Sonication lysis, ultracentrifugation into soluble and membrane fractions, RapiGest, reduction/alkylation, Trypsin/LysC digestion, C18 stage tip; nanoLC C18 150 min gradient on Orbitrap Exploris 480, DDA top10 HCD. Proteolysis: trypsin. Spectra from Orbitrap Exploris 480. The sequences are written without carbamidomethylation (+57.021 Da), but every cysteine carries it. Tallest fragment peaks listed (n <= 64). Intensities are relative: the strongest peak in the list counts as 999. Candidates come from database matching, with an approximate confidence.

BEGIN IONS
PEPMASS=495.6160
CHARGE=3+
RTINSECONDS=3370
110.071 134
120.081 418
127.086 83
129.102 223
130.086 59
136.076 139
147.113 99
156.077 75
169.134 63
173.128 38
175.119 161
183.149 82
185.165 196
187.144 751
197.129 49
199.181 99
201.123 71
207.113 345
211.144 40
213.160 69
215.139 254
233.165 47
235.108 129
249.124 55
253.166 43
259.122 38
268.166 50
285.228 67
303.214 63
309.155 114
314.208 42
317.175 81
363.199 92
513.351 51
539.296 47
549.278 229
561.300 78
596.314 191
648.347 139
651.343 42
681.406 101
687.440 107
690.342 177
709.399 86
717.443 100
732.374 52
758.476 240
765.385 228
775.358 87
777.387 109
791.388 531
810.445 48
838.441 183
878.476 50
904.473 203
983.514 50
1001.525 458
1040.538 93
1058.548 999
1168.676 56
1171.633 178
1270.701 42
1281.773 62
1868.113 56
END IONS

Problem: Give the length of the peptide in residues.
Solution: 13 residues in total.

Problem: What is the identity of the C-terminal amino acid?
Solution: Arginine, written R.

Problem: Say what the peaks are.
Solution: 175.119 (y1 +R), 303.214 (y2 +K), 561.300 (y4 +EE), 690.342 (y5 +E), 791.388 (y6 +T), 904.473 (y7 +L), 1001.525 (y8 +P), 1058.548 (y9 +G), 1171.633 (y10 +L), 1270.701 (y11 +V), 215.139 (b2 +TI), 314.208 (b3 +V), 983.514 (y8-H2O), 1040.538 (y9-H2O), 197.129 (b2-H2O), 187.144 (a2), 183.149 (int PL-CO), 185.165 (int IV-CO), 211.144 (int PL), 213.160 (int IV), 268.166 (int LGP)

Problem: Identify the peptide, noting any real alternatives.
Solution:
  TIVLGPLTEEEKR - very strong

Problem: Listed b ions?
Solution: b2 and b3.

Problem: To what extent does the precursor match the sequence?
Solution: m/z (calc) = 495.6155; error = +1.1 ppm.